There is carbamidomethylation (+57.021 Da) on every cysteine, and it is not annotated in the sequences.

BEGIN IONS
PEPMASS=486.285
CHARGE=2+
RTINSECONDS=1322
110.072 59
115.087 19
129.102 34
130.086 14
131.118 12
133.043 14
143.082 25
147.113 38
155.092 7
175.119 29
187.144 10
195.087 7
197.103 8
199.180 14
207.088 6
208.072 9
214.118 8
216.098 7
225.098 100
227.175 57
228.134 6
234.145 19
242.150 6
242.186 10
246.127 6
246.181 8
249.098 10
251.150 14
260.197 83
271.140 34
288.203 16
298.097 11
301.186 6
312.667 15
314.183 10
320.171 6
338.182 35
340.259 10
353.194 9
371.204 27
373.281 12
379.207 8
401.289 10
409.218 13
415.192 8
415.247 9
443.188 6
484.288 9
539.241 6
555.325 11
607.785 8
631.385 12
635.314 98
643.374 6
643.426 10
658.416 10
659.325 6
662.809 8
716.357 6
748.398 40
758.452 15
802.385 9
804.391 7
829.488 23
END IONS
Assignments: y1 at 175.119 | b2 at 143.082 | y6 at 829.488 | a2 at 115.087 | y2 at 288.203 | y5 at 758.452 | y4 at 643.426 | y3 at 401.289 | y6^2 at 415.247 | b3 at 214.118
Interpretation: AAADK[+114.0429]LIR
Chance of being right: 0.90
Other contenders: none close
PTMs: a diglycine remnant of ubiquitin on K5 | Elemental formula: C41H74N14O13 | Monoisotopic mass: 970.5560 Da | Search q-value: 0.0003 | Stretches of unproven order: none
Further peaks fit a co-eluting peptide: IQHCISCAIHSK [z=3] - y1 at 147.113 | y2 at 234.145 | b2 at 242.150 | y3 at 371.204 | b3 at 379.207 | y4 at 484.288 | b4 at 539.241 | y5 at 555.325 | y7 at 802.385

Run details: Species sampled: Phaffia rhodozyma. Sample conditions: strain: CBS 6938; material: cells; time: 12 h culture; extract: K-ε-GG ubiquitin remnant peptide enrichment. Protease: trypsin. Instrument and fragmentation method: Q Exactive HF-X, HCD.